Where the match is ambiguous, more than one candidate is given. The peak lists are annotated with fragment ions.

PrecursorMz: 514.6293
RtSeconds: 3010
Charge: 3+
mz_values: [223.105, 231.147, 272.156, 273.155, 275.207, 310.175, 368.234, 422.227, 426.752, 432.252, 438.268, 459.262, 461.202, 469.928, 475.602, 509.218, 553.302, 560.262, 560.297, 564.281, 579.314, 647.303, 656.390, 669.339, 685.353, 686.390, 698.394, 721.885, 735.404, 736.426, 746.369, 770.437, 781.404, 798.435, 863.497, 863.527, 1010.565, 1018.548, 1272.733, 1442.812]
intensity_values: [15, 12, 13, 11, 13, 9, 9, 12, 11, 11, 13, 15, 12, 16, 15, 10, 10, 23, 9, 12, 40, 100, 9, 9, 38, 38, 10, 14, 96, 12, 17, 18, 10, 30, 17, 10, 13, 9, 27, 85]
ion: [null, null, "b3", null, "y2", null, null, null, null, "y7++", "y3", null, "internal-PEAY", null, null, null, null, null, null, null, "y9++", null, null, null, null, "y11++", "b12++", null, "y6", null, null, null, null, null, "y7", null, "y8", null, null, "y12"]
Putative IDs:
#1 VATLFFKPEAYKK - confident, 99%
Elemental formula: C76H116N16O18; Calculated monoisotopic mass: 1540.8654 Da; Share of listed intensity explained: 42%; Bond coverage: 10 of 12; Protein: Hypoxanthine phosphoribosyltransferase (BKM63_03460, A0A1J7CBZ7); Location: 126-138; Neutral mass: 1540.866 Da; Order not shown by the fragments: P8-A10

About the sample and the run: Organism of origin: Flavobacterium johnsoniae. Protease for the digest: trypsin. Mass spectrometer used: timsTOF Pro.